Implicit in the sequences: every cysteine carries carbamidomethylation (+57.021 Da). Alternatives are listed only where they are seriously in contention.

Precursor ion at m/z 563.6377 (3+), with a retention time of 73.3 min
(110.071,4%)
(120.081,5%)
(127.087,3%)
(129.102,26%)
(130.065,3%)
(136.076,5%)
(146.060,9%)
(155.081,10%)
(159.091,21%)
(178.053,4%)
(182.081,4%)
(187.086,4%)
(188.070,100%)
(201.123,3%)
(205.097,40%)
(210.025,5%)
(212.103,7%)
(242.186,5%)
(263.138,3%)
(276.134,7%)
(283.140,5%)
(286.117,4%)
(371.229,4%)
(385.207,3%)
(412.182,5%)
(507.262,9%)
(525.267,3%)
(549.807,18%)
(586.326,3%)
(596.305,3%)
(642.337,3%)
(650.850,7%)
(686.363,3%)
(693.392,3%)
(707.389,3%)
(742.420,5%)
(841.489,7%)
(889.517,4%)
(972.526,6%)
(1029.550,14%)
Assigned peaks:
- y1, 205.097
- y2, 276.134
- b2, 242.186
- b3, 371.229
- b7, 889.517
- b10^2+, 586.326
- b11^2+, 650.850
- b12^2+, 707.389
- y1-18, 187.086
- b11-17^2+, 642.337
- int. PNA, 283.140
- int. AELA, 385.207
- int. PNAE, 412.182
- int. PNAEL, 525.267
- int. PNAELA, 596.305
- imm Y, 136.076
- imm W, 159.091
Proposed peptides:
* LKEVQKYPNAELAW: 99%
Modifications: none | Molecular formula: C79H121N19O22 | Monoisotopic mass: 1687.8934 Da | Intensity explained: 33% | Bond coverage: 7 of 13 | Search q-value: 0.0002 | Species: Homo sapiens | Precursor neutral mass: 1687.891 Da | Order not shown by the fragments: L1-K2, V4-Y7, P8-A10

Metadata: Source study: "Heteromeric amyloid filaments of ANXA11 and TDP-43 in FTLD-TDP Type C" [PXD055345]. Taxonomy: Homo sapiens. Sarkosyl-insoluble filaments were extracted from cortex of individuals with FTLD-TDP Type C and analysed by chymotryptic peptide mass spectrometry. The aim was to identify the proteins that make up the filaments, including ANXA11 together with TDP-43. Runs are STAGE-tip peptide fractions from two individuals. Peptides were generated by digestion with chymotrypsin. Instrument and fragmentation method: Q Exactive Plus, HCD.